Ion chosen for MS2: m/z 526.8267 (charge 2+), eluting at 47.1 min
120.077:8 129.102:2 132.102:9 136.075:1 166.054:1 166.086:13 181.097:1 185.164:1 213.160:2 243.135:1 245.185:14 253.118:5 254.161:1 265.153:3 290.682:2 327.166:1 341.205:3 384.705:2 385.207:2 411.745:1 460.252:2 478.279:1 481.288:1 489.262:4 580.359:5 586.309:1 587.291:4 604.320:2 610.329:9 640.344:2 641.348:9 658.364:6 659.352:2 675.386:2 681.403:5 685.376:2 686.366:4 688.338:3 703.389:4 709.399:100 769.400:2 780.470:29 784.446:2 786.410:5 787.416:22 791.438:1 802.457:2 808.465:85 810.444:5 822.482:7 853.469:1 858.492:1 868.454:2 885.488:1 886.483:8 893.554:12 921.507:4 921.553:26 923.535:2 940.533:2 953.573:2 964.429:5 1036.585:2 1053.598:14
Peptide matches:
- VPRVQEVLL [0.98]
PTMs: none
Elemental formula: C48H85N13O13
Calculated mass: 1051.6390 Da
Error: -0.1 ppm
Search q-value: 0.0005
Measured neutral mass: 1051.639 Da
Labelled peaks:
  132.10 y1+
  245.19 y2+
  953.57 y8+
  580.36 b5+
  290.68 b5++
  709.40 b6+
  808.47 b7+
  921.55 b8+
  791.44 b7-NH3+
  681.40 a6+
  780.47 a7+
  893.55 a8+
  185.16 int(VL-CO)
  213.16 int(VL)
  254.16 int(PR)
  481.29 int(PRVQ)
  610.33 int(PRVQE)

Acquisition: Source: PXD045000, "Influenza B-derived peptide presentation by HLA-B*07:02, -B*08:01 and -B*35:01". Sample: Homo sapiens. Sample details: strain: C1R.B*07:02; material: B-lymphoblastoid cells; genotype: transfected with HLA-B*07:02; treatment: uninfected; extract: HLA class I peptides immunopurified with W6/32 antibody; fraction: pool 2. The peptides under study were measured in the absence of a protease digestion step. For these measurements the instrument was Q Exactive.